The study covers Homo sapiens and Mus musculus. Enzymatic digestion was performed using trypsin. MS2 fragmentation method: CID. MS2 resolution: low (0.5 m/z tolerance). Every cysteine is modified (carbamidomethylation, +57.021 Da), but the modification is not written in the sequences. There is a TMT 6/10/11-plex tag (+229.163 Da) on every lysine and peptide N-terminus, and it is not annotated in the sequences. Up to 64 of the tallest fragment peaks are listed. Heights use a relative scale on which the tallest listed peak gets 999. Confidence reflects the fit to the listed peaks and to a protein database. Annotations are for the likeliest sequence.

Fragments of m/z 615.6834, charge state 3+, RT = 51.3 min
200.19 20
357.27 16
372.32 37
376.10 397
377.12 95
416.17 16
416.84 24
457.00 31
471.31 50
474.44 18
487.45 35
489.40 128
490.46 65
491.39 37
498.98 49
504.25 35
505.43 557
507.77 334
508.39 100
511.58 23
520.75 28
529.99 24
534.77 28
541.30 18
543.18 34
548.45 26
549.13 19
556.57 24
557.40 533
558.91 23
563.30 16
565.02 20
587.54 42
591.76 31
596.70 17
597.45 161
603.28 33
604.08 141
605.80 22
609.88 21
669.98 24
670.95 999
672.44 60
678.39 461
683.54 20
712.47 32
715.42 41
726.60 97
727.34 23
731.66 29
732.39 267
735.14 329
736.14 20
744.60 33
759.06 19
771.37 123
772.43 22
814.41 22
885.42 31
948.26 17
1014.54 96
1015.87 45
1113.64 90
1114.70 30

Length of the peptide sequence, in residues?
It has 12 residues.

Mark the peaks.
y1 376.10, y1 iso1 377.12, y2 505.43, b7 2+ 507.77, b8 2+ 557.40, y8 2+ 587.54, prec-H2O 3+ 609.88, b10 2+ 670.95, b4 672.44, y10-H2O 2+ 678.39, y4-NH3 715.42, b11-H2O 2+ 726.60, y4 732.39, b11 2+ or y11-H2O 2+ 735.14, b5 771.37, b5 iso1 772.43, b6 885.42, b7 1014.54, b8 1113.64, b8 iso1 1114.70

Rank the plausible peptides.
#1 EIAEVNEVNLEK | 99%

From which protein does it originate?
Kinetochore-associated protein 1 (Kntc1, Q8C3Y4, Mus musculus), residues 1802 to 1813.